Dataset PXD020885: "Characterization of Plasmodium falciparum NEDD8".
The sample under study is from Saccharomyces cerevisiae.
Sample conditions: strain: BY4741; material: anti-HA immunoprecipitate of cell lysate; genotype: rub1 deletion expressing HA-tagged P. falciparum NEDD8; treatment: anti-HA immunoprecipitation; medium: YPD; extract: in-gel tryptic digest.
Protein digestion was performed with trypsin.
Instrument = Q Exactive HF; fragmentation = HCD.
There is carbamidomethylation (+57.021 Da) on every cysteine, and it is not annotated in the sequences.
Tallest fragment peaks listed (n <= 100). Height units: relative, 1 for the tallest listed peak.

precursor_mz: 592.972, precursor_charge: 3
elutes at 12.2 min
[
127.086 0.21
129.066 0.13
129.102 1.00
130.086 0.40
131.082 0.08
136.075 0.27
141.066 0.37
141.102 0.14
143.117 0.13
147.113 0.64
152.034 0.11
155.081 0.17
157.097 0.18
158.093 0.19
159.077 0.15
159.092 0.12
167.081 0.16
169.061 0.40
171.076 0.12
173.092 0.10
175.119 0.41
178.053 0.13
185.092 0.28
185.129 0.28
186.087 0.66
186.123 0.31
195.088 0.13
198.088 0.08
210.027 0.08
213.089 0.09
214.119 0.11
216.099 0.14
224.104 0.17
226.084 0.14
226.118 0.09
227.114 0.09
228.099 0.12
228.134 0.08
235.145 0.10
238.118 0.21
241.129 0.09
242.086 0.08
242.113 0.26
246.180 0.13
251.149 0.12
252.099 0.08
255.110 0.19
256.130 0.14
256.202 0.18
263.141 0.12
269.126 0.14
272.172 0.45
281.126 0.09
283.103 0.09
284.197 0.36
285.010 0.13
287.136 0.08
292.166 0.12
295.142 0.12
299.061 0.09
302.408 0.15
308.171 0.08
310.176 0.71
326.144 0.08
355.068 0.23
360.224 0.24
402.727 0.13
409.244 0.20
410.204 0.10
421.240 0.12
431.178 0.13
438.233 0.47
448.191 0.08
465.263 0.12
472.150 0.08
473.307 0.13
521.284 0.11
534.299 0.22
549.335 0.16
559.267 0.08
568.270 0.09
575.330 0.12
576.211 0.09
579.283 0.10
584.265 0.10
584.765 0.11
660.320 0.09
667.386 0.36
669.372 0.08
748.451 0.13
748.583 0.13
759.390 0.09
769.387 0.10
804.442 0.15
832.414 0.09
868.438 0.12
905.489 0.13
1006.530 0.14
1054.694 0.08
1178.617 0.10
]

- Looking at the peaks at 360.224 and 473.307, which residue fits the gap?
  The separation is 113.083, consistent with leucine or isoleucine (L/I) at residue mass 113.084.

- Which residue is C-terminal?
  Lysine, symbol K.

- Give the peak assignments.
  y_1 147.113, y_2 246.180, y_3 360.224, y_4 473.307, y_6 667.386, y_7 804.442, y_7(2+) 402.727, y_8 905.489, y_9 1006.530, y_11 1178.617, b_2 186.087, b_3 287.136, b_13(2+) 584.265, y_1-H2O 129.102, y_1-NH3 130.086, b_2-NH3 169.061, b_3-H2O 269.126, b_4-H2O 326.144, a_2 158.093, GPS-H2O internal 224.104, TGP-H2O internal 238.118, GPS internal 242.113, TGP internal 256.130, GHI internal 308.171, b_13(2+) 13C 584.765

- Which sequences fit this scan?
  ANTGPSATATTHGHINVK (confident, 99%)

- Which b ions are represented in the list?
  b2, b3 and b13.

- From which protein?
  Protein HBT1 (HBT1, Q07653), residues 228 to 245.

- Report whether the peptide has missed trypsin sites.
  Missed cleavages: none.

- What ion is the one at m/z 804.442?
  The ion y_7 gives the peak at m/z 804.442; it corresponds to the last 7 residues (HGHINVK), charge 1+.